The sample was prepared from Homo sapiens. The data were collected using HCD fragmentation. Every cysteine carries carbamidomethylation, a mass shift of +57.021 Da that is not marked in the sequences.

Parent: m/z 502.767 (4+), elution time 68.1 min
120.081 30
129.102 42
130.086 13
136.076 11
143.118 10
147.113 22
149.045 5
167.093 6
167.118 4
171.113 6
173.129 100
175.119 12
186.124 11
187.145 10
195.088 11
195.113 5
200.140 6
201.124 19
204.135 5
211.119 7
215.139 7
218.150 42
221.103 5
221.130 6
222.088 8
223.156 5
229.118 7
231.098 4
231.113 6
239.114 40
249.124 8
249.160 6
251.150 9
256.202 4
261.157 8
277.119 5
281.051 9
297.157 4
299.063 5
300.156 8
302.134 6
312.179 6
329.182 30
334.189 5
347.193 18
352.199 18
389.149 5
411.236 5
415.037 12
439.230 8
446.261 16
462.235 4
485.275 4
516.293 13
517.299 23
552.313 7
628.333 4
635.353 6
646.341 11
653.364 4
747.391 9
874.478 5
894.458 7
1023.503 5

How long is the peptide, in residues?
Number of residues: 18.

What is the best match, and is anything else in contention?
SLTHLTFGKEFTEAVEAK
Confidence: 99%
Other candidates: none close

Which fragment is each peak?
{"imm(F)": 120.081, "y1-H2O": 129.102, "y1-NH3": 130.086, "internal AV-CO": 143.118, "y1": 147.113, "internal AV": 171.113, "a2": 173.129, "internal GK": 186.124, "internal LT-CO": 187.145, "y2-H2O": 200.140, "b2": 201.124, "internal TH-CO": 211.119, "internal LT": 215.139, "y2": 218.150, "internal TH-H2O": 221.103, "internal TF-CO": 221.130, "internal HL-CO": 223.156, "internal VE": 229.118, "internal TE": 231.098, "internal TF-H2O": 231.113, "internal TH": 239.114, "internal TF": 249.124, "internal HL": 251.150, "internal EF": 277.119, "internal EAV": 300.156, "internal TEA": 302.134, "y3-H2O": 329.182, "internal LTH-H2O": 334.189, "y3": 347.193, "internal LTH": 352.199, "a4": 411.236, "b4": 439.230, "y4": 446.261, "internal FGKE": 462.235, "y5": 517.299, "b5": 552.313, "y6-H2O": 628.333, "b6-H2O": 635.353, "y6": 646.341, "b6": 653.364, "y7": 747.391, "y8": 894.458, "y9": 1023.503}

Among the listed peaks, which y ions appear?
y1, y2, y3, y4, y5, y6, y7, y8 and y9.